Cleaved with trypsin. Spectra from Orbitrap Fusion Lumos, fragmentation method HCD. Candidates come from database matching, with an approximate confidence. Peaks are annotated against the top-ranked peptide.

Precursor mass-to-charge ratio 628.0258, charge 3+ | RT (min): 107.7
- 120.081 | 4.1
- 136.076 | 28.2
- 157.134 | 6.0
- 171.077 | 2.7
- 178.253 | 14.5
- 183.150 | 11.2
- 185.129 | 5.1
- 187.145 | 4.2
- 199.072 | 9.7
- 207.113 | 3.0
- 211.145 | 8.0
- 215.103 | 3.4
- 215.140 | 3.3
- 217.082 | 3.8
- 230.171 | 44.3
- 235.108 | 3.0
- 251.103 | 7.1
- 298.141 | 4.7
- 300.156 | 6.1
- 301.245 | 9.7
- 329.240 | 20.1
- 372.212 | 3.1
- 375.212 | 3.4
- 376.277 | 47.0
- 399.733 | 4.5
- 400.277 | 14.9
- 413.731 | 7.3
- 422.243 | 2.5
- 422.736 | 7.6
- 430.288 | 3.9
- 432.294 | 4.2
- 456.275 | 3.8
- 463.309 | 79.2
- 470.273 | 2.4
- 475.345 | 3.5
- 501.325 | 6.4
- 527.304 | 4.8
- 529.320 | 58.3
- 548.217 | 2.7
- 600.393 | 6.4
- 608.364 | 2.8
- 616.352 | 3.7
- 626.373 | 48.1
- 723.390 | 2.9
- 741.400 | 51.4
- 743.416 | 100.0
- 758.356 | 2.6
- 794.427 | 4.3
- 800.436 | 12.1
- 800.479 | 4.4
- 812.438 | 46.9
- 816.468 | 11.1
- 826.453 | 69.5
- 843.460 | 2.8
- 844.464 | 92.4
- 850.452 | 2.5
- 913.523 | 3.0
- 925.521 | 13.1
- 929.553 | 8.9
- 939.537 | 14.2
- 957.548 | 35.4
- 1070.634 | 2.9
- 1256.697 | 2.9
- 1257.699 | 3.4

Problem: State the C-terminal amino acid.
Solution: K, lysine.

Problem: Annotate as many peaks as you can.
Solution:
376.277,y1 +K(tmt)
463.309,y2 +S
626.373,y3 +Y
741.400,y4 +D
812.438,y5 +A
925.521,y6 +L
329.240,b1 +(tmt)-V
400.277,b2 +A
529.320,b3 +E
743.416,b5 +VD
844.464,b6 +T
957.548,b7 +L
1070.634,b8 +L
1256.697,b10 +AD
608.364,y3-H2O
723.390,y4-H2O
794.427,y5-H2O
826.453,b6-H2O
939.537,b7-H2O
301.245,a1
501.325,a3
816.468,a6
929.553,a7
157.134,LA-CO internal
185.129,LA internal
187.145,TL-CO internal
199.072,DT-H2O internal
215.103,VD internal
215.140,TL internal
217.082,DT internal
251.103,YS internal
300.156,AEV internal
136.076,immonium Y
230.171,tag ion
1257.699,b10+i

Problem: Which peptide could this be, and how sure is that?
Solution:
  (tmt)-VAEVDTLLADYSK(tmt) (prob. 0.99)

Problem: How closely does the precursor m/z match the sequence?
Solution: Compared with the calculated m/z (628.0240), the error amounts to +2.9 ppm.